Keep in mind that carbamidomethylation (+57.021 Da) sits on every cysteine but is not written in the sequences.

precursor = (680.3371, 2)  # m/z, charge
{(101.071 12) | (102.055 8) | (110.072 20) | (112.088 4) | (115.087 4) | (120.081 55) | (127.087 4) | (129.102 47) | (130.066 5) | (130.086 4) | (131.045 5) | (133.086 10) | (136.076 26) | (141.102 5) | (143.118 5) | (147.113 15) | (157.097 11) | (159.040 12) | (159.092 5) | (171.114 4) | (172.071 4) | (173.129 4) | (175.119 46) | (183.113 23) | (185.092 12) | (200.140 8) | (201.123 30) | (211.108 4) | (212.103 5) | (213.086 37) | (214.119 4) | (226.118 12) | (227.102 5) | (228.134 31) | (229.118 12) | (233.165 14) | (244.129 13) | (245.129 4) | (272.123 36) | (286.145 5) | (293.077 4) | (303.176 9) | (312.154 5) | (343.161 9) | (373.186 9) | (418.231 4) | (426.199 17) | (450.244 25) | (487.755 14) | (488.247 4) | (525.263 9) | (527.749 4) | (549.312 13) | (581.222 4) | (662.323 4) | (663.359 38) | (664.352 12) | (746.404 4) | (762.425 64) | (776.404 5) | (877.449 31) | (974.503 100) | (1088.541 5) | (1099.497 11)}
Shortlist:
- [Carbamyl]-DLNPDVNVFQR (prob. 99%)
Theoretical neutral mass: 1358.6579 Da
Precursor error: +1.3 ppm
Matched intensity: 63%
Protein: V-type proton ATPase 116 kDa subunit a 1 (ATP6V0A1, Q93050)
Protein positions: 39-49
Neutral mass: 1358.660 Da
Fragment ions:
{(101.071 12) Imm-Q | (102.055 8) n/a | (110.072 20) n/a | (112.088 4) Imm-R-17 | (115.087 4) n/a | (120.081 55) Imm-F | (127.087 4) n/a | (129.102 47) n/a | (130.066 5) n/a | (130.086 4) n/a | (131.045 5) a1 | (133.086 10) n/a | (136.076 26) n/a | (141.102 5) n/a | (143.118 5) n/a | (147.113 15) n/a | (157.097 11) n/a | (159.040 12) b1 | (159.092 5) n/a | (171.114 4) n/a | (172.071 4) n/a | (173.129 4) n/a | (175.119 46) y1 | (183.113 23) n/a | (185.092 12) int PD-28 | (200.140 8) int LN-28 | (201.123 30) n/a | (211.108 4) n/a | (212.103 5) int NP | (213.086 37) int PD | (214.119 4) int VN | (226.118 12) n/a | (227.102 5) n/a | (228.134 31) int LN | (229.118 12) n/a | (233.165 14) n/a | (244.129 13) a2 | (245.129 4) n/a | (272.123 36) b2 | (286.145 5) n/a | (293.077 4) n/a | (303.176 9) y2 | (312.154 5) int PDV | (343.161 9) n/a | (373.186 9) n/a | (418.231 4) n/a | (426.199 17) int NPDV | (450.244 25) y3 | (487.755 14) y8^2 | (488.247 4) n/a | (525.263 9) int PDVNV | (527.749 4) n/a | (549.312 13) y4 | (581.222 4) b5-17 | (662.323 4) n/a | (663.359 38) y5 | (664.352 12) n/a | (746.404 4) n/a | (762.425 64) y6 | (776.404 5) n/a | (877.449 31) y7 | (974.503 100) y8 | (1088.541 5) y9 | (1099.497 11) n/a}

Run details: Sample organism: Homo sapiens. The protease used was trypsin. Peptide fragmentation: HCD.